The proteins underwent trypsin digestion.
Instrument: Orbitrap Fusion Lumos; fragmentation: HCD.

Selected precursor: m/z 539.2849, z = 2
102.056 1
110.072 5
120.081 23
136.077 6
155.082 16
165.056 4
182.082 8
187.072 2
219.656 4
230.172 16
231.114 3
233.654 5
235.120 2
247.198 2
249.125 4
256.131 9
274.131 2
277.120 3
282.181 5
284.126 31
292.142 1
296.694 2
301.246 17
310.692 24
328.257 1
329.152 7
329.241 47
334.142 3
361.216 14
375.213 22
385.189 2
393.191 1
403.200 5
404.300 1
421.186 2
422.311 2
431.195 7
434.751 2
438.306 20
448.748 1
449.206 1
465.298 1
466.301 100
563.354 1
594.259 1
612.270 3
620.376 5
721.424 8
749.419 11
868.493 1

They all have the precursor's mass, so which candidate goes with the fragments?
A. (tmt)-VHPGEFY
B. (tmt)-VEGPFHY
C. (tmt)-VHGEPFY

A ((tmt)-VHPGEFY).

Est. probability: 0.98
Ion assignments: Imm-E at 102.056, Imm-H at 110.072, Imm-F at 120.081, Imm-Y at 136.077, internal PG at 155.082, y1 at 182.082, internal GE at 187.072, cleaved tag at 230.172, internal HP at 235.120, internal EF-CO at 249.125, internal EF at 277.120, internal PGE at 284.126, internal HPG at 292.142, a1 at 301.246, b4++ at 310.692, y2 at 329.152, b1 at 329.241, internal GEF at 334.142, b5++ at 375.213, internal HPGE at 421.186, internal PGEF at 431.195, a2 at 438.306, b6++ at 448.748, b2 at 466.301, b3 at 563.354, y5-H2O at 594.259, y5 at 612.270, b4 at 620.376, a5 at 721.424, b5 at 749.419